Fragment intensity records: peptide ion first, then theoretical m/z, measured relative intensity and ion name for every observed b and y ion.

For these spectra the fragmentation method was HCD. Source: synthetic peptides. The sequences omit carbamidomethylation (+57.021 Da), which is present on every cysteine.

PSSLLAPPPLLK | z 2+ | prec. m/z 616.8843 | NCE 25
1) mz 147.1128 intens 52 y1
2) mz 185.0921 intens 93 b2
3) mz 260.1969 intens 25 y2
4) mz 272.1241 intens 101 b3
5) mz 385.2082 intens 218 b4
6) mz 498.2922 intens 262 b5
7) mz 567.3865 intens 57 y5
8) mz 569.3293 intens 432 b6
9) mz 664.4392 intens 1000 y6
10) mz 666.3821 intens 21 b7
11) mz 735.4763 intens 528 y7
12) mz 763.4349 intens 27 b8
13) mz 848.5604 intens 222 y8
14) mz 961.6445 intens 41 y9
15) mz 973.5717 intens 16 b10
16) mz 1048.6765 intens 79 y10
17) mz 1086.6558 intens 17 b11
18) mz 1135.7085 intens 44 y11

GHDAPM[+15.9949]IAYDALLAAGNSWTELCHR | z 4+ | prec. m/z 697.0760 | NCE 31
1) mz 175.1190 intens 339 y1
2) mz 195.0876 intens 74 b2
3) mz 312.1779 intens 162 y2
4) mz 313.1236 intens 477 b6^2+
5) mz 369.6656 intens 393 b7^2+
6) mz 381.1517 intens 252 b4
7) mz 405.1842 intens 438 b8^2+
8) mz 472.2085 intens 335 y3
9) mz 478.2045 intens 111 b5
10) mz 544.2293 intens 228 b10^2+
11) mz 544.7507 intens 219 y8^2+
12) mz 579.7479 intens 201 b11^2+
13) mz 585.2926 intens 316 y4
14) mz 601.7722 intens 119 y9^2+
15) mz 605.2932 intens 89 y16^3+
16) mz 625.2399 intens 774 b6
17) mz 630.2830 intens 378 y10^2+
18) mz 636.2899 intens 104 b12^2+
19) mz 665.8015 intens 551 y11^2+
20) mz 683.3267 intens 91 y18^3+
21) mz 692.8319 intens 192 b13^2+
22) mz 701.3201 intens 1000 y12^2+
23) mz 714.3351 intens 248 y5
24) mz 738.3239 intens 460 b7
25) mz 757.8621 intens 526 y13^2+
26) mz 809.3610 intens 353 b8
27) mz 814.4041 intens 237 y14^2+
28) mz 815.3829 intens 632 y6
29) mz 849.9227 intens 146 y15^2+
30) mz 907.4362 intens 186 y16^2+
31) mz 1001.4622 intens 300 y7
32) mz 1024.4863 intens 93 y18^2+
33) mz 1088.4941 intens 293 y8
34) mz 1158.4884 intens 306 b11
35) mz 1259.5586 intens 303 y10
36) mz 1271.5725 intens 155 b12
37) mz 1330.5957 intens 87 y11
38) mz 1401.6328 intens 115 y12

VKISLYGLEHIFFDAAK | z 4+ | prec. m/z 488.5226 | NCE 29
1) mz 147.1128 intens 69 y1
2) mz 218.1499 intens 49 y2
3) mz 228.1707 intens 30 b2
4) mz 271.1891 intens 13 b5^2+
5) mz 276.1448 intens 6 y5^2+
6) mz 289.1870 intens 99 y3
7) mz 341.2547 intens 14 b3
8) mz 352.7207 intens 8 b6^2+
9) mz 397.5450 intens 16 y10^3+
10) mz 404.2140 intens 42 y4
11) mz 406.2211 intens 7 y7^2+
12) mz 416.5522 intens 6 y11^3+
13) mz 428.2867 intens 64 b4
14) mz 470.9066 intens 69 y12^3+
15) mz 474.7505 intens 147 y8^2+
16) mz 539.2719 intens 106 y9^2+
17) mz 541.3708 intens 167 b5
18) mz 551.2824 intens 88 y5
19) mz 570.8242 intens 11 b10^2+
20) mz 595.8138 intens 80 y10^2+
21) mz 618.0049 intens 74 y16^3+
22) mz 624.3246 intens 1000 y11^2+
23) mz 627.3663 intens 5 b11^2+
24) mz 698.3508 intens 193 y6
25) mz 700.9005 intens 7 b12^2+
26) mz 704.4341 intens 7 b6
27) mz 705.8563 intens 327 y12^2+
28) mz 761.4556 intens 12 b7
29) mz 762.3983 intens 21 y13^2+
30) mz 805.9143 intens 40 y14^2+
31) mz 811.4349 intens 111 y7
32) mz 862.4564 intens 14 y15^2+
33) mz 948.4938 intens 63 y8
34) mz 1077.5364 intens 29 y9

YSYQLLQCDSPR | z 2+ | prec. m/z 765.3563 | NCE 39
1) mz 175.1190 intens 363 y1
2) mz 251.1026 intens 384 b2
3) mz 272.1717 intens 333 y2
4) mz 359.2037 intens 1000 y3
5) mz 414.1660 intens 21 b3
6) mz 474.2307 intens 167 y4
7) mz 542.2245 intens 43 b4
8) mz 634.2614 intens 351 y5
9) mz 655.3086 intens 13 b5
10) mz 762.3199 intens 549 y6
11) mz 875.4040 intens 843 y7
12) mz 988.4880 intens 612 y8
13) mz 1116.5466 intens 230 y9
14) mz 1279.6100 intens 97 y10
15) mz 1366.6420 intens 64 y11

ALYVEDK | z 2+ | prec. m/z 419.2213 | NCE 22
1) mz 147.1128 intens 46 y1
2) mz 185.1284 intens 339 b2
3) mz 262.1397 intens 53 y2
4) mz 327.1607 intens 129 y5^2+
5) mz 348.1918 intens 41 b3
6) mz 383.7027 intens 52 y6^2+
7) mz 391.1823 intens 74 y3
8) mz 490.2508 intens 188 y4
9) mz 653.3141 intens 1000 y5
10) mz 766.3981 intens 48 y6

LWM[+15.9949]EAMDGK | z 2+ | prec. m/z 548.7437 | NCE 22
1) mz 147.1128 intens 47 y1
2) mz 204.1343 intens 145 y2
3) mz 300.1707 intens 507 b2
4) mz 319.1612 intens 108 y3
5) mz 399.1620 intens 49 y7^2+
6) mz 447.2061 intens 102 b3
7) mz 450.2017 intens 66 y4
8) mz 492.2017 intens 389 y8^2+
9) mz 521.2388 intens 64 y5
10) mz 576.2487 intens 54 b4
11) mz 647.2858 intens 27 b5
12) mz 650.2814 intens 242 y6
13) mz 778.3262 intens 30 b6
14) mz 797.3168 intens 1000 y7
15) mz 893.3532 intens 72 b7
16) mz 983.3961 intens 95 y8

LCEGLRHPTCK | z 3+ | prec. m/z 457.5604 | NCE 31
1) mz 147.1128 intens 116 y1
2) mz 253.1256 intens 64 y4^2+
3) mz 274.1220 intens 113 b2
4) mz 307.1435 intens 135 y2
5) mz 408.1911 intens 61 y3
6) mz 456.2476 intens 48 y7^2+
7) mz 484.7584 intens 212 y8^2+
8) mz 505.2439 intens 154 y4
9) mz 549.2797 intens 548 y9^2+
10) mz 573.2701 intens 28 b5
11) mz 629.2950 intens 1000 y10^2+
12) mz 866.4301 intens 41 b7

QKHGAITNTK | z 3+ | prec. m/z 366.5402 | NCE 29
1) mz 147.1128 intens 643 y1
2) mz 318.1848 intens 101 b6^2+
3) mz 324.1898 intens 1000 y6^2+
4) mz 368.7086 intens 278 b7^2+
5) mz 421.2299 intens 253 y8^2+
6) mz 463.2511 intens 36 y4
7) mz 485.2774 intens 745 y9^2+
8) mz 736.4100 intens 237 b7

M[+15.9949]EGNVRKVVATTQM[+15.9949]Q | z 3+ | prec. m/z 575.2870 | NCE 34
1) mz 147.0764 intens 1000 y1
2) mz 277.0853 intens 339 b2
3) mz 294.1118 intens 752 y2
4) mz 334.1067 intens 63 b3
5) mz 416.2107 intens 59 b7^2+
6) mz 422.1704 intens 20 y3
7) mz 448.1497 intens 60 b4
8) mz 465.7449 intens 152 b8^2+
9) mz 511.2710 intens 44 y9^2+
10) mz 515.2791 intens 110 b9^2+
11) mz 523.2181 intens 16 y4
12) mz 547.2181 intens 66 b5
13) mz 550.7977 intens 75 b10^2+
14) mz 589.3215 intens 32 y10^2+
15) mz 601.3215 intens 97 b11^2+
16) mz 638.8557 intens 34 y11^2+
17) mz 651.8453 intens 143 b12^2+
18) mz 703.3192 intens 38 b6
19) mz 715.8746 intens 173 b13^2+
20) mz 724.3879 intens 18 y13^2+
21) mz 789.3923 intens 17 b14^2+
22) mz 831.4141 intens 41 b7
23) mz 930.4825 intens 79 b8
24) mz 1029.5510 intens 62 b9
25) mz 1100.5881 intens 70 b10
26) mz 1201.6357 intens 19 b11
27) mz 1302.6835 intens 20 b12

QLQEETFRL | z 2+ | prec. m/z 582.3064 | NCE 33
1) mz 132.1019 intens 27 y1
2) mz 242.1499 intens 173 b2
3) mz 288.2030 intens 128 y2
4) mz 370.2085 intens 51 b3
5) mz 435.2714 intens 174 y3
6) mz 461.7351 intens 15 y7^2+
7) mz 516.7591 intens 299 b8^2+
8) mz 536.3191 intens 487 y4
9) mz 665.3617 intens 531 y5
10) mz 794.4043 intens 849 y6
11) mz 922.4629 intens 1000 y7
12) mz 1035.5470 intens 143 y8

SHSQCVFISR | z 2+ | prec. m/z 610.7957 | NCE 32
1) mz 175.1190 intens 54 y1
2) mz 225.0982 intens 802 b2
3) mz 262.1510 intens 54 y2
4) mz 312.1302 intens 114 b3
5) mz 375.2350 intens 43 y3
6) mz 440.1888 intens 25 b4
7) mz 522.3035 intens 93 y4
8) mz 567.2797 intens 174 y9^2+
9) mz 600.2195 intens 23 b5
10) mz 621.3719 intens 59 y5
11) mz 699.2879 intens 30 b6
12) mz 781.4025 intens 163 y6
13) mz 846.3563 intens 22 b7
14) mz 909.4611 intens 301 y7
15) mz 959.4404 intens 15 b8
16) mz 996.4931 intens 1000 y8
17) mz 1046.4724 intens 3 b9

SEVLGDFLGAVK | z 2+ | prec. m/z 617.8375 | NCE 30
1) mz 147.1128 intens 117 y1
2) mz 217.0819 intens 1000 b2
3) mz 246.1812 intens 53 y2
4) mz 316.1503 intens 639 b3
5) mz 317.2183 intens 20 y3
6) mz 374.2398 intens 88 y4
7) mz 429.2344 intens 39 b4
8) mz 460.2660 intens 18 y9^2+
9) mz 486.2558 intens 17 b5
10) mz 487.3239 intens 44 y5
11) mz 509.8002 intens 30 y10^2+
12) mz 601.2828 intens 24 b6
13) mz 634.3923 intens 101 y6
14) mz 749.4192 intens 106 y7
15) mz 806.4407 intens 975 y8
16) mz 919.5247 intens 626 y9
17) mz 1018.5931 intens 292 y10

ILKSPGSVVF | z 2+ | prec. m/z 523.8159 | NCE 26
1) mz 166.0863 intens 453 y1
2) mz 227.1754 intens 164 b2
3) mz 265.1547 intens 515 y2
4) mz 342.2080 intens 12 b7^2+
5) mz 355.2704 intens 24 b3
6) mz 391.7422 intens 261 b8^2+
7) mz 441.2764 intens 214 b9^2+
8) mz 442.3024 intens 52 b4
9) mz 596.3766 intens 17 b6
10) mz 605.3293 intens 76 y6
11) mz 683.4086 intens 102 b7
12) mz 692.3614 intens 63 y7
13) mz 782.4771 intens 1000 b8
14) mz 820.4564 intens 512 y8
15) mz 881.5455 intens 250 b9
16) mz 933.5404 intens 120 y9

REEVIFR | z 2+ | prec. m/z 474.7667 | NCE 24
1) mz 175.1190 intens 1000 y1
2) mz 286.1510 intens 93 b2
3) mz 314.1767 intens 19 b5^2+
4) mz 322.1874 intens 57 y2
5) mz 387.7109 intens 13 b6^2+
6) mz 415.1936 intens 256 b3
7) mz 435.2714 intens 49 y3
8) mz 514.2620 intens 184 b4
9) mz 534.3398 intens 333 y4
10) mz 627.3461 intens 510 b5
11) mz 663.3824 intens 109 y5
12) mz 774.4145 intens 600 b6
13) mz 792.4250 intens 287 y6